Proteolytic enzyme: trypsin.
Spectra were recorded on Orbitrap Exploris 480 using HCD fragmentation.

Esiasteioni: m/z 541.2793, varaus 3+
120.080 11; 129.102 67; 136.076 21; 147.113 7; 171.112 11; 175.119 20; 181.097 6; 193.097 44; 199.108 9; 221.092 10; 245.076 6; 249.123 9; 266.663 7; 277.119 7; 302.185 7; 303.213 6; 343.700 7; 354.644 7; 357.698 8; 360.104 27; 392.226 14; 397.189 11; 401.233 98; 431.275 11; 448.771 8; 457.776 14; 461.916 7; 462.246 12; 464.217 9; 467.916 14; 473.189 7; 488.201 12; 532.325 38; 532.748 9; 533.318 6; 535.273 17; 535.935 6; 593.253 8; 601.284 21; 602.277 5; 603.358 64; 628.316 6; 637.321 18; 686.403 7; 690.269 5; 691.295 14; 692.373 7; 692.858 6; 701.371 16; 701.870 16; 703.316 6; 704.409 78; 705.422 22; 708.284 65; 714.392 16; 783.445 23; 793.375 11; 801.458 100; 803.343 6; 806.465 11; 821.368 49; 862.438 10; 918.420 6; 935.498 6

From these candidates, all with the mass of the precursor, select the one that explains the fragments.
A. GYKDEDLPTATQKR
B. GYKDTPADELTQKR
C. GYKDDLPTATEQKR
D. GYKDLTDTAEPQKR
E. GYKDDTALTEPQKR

Answer: A (GYKDEDLPTATQKR).

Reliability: 0.99
Assigned peaks: 136.076 imm. Y, 171.112 PT-28 internal, 175.119 y(1), 181.097 PT-18 internal, 193.097 a(2), 199.108 PT internal, 221.092 b(2), 245.076 DE internal, 266.663 y(4)^2, 302.185 y(5)^2, 303.213 y(2), 343.700 y(6)-18^2, 354.644 b(6)^2, 360.104 DED internal, 392.226 y(7)-18^2, 401.233 y(7)^2, 431.275 y(3), 448.771 y(8)-18^2, 457.776 y(8)^2, 464.217 b(4), 467.916 y(12)^3, 473.189 DEDL internal, 488.201 KDED internal, 532.325 y(4), 535.273 precursor-18^3, 593.253 b(5), 603.358 y(5), 628.316 y(11)-18^2, 637.321 y(11)^2, 686.403 y(6)-18, 690.269 b(6)-18, 692.373 y(12)-18^2, 692.858 y(12)-17^2, 701.371 y(12)^2, 701.870 y(12)^2 iso1, 704.409 y(6), 708.284 b(6), 783.445 y(7)-18, 793.375 a(7), 801.458 y(7), 821.368 b(7), 918.420 b(8)